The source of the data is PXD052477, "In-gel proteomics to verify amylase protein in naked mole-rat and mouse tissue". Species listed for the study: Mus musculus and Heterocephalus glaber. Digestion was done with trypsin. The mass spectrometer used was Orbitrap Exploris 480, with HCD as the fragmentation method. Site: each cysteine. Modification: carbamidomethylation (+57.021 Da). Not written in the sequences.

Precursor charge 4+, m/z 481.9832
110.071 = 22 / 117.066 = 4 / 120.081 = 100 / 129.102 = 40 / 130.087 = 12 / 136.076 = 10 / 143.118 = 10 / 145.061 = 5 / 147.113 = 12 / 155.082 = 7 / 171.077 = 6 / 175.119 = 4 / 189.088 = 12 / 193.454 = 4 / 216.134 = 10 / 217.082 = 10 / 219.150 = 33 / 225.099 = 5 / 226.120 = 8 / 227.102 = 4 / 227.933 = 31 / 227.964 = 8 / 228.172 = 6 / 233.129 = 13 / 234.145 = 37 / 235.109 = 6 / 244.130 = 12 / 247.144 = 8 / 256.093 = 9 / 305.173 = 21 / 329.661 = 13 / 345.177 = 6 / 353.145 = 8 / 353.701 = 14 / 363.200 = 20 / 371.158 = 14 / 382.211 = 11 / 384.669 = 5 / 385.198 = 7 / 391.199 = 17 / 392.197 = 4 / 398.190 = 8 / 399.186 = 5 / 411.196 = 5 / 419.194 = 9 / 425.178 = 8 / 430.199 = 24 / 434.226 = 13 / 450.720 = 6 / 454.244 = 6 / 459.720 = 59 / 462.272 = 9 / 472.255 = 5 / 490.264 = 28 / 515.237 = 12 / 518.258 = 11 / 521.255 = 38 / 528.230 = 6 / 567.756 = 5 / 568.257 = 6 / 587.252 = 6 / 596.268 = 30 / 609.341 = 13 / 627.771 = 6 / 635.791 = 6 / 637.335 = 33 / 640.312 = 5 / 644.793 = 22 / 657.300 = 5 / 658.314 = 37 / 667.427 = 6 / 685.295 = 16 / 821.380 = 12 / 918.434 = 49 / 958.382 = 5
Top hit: FVKDFPGSEPYHSAESK
How sure: 99%
Mods: none
Molecular formula: C88H125N21O28
Monoisotopic mass: 1923.9003 Da
Mass error: +1.8 ppm
Intensity explained: 76%
Bonds covered: 12 of 16
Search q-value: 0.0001
Source protein: Septin-4 (Septin4, P28661)
Measured neutral mass: 1923.904 Da
Order not fixed by the main ion series: F1-V2, K3-D4, S8-E9, A14-E15
Fragment ions:
110.071  imm(H)
117.066  int GS-CO
120.081  imm(F)
129.102  y1-H2O
130.087  y1-NH3
136.076  imm(Y)
145.061  int GS
147.113  y1
155.082  int PG
189.088  int SE-CO
216.134  y2-H2O
217.082  int SE
219.150  a2
225.099  int HS
227.102  int EP
228.172  int VK
234.145  y2
244.130  int KD
247.144  b2
329.661  y6(2+)
345.177  y3-H2O
371.158  int PGSE
391.199  int KDF
411.196  y7(2+)
425.178  int HSAE
430.199  y12(3+)
434.226  y4
450.720  y8-H2O(2+)
459.720  y8(2+)
462.272  a4
472.255  b4-H2O
490.264  b4
515.237  y9-H2O(2+)
521.255  y5
567.756  y10(2+)
568.257  y10(2+) isotope
596.268  y11(2+)
609.341  a5
635.791  y12-H2O(2+)
637.335  b5
640.312  y6-H2O
644.793  y12(2+)
658.314  y6
685.295  int PYHSAE
821.380  y7
918.434  y8